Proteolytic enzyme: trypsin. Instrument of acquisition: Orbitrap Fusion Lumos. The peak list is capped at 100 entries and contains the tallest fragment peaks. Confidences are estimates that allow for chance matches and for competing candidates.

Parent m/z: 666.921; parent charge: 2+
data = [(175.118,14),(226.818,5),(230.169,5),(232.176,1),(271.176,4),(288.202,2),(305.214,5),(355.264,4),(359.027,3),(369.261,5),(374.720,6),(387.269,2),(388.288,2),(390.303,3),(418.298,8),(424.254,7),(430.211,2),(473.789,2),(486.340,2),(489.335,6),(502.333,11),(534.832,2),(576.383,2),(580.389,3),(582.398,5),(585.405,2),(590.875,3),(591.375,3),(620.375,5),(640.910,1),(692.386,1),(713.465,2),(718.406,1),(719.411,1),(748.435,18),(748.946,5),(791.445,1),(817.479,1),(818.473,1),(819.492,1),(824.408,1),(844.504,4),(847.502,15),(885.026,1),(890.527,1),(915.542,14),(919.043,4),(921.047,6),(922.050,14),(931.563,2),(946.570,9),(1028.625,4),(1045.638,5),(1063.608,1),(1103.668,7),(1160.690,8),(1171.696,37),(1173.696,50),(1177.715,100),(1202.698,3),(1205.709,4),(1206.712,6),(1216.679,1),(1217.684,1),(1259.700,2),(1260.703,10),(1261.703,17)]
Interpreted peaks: [(175.12, "y1"), (271.18, "y2-NH3"), (288.20, "y2"), (305.21, "whole tag"), (369.26, "y3-H2O"), (387.27, "y3"), (390.30, "a1"), (418.30, "b1"), (430.21, "internal AMQV"), (486.34, "y4"), (489.34, "b2"), (585.41, "y5"), (620.38, "b3"), (713.47, "y6"), (748.44, "b4"), (844.50, "y7"), (847.50, "b5"), (915.54, "y8"), (946.57, "b6"), (1045.64, "b7")]
Proposed sequence: (tmtpro)-LAMQVVVLR, probability 0.99
Calculated monoisotopic mass: 1331.8284 Da
Backbone bonds with an ion: 8 of 8
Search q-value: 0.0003
Precursor neutral mass: 1331.827 Da
Looks chimeric with: (tmtpro)-K(tmtpro)PTMLVTDLTLR [z=3] - y4 502.33, y6 718.41, y7 817.48, y11 1259.70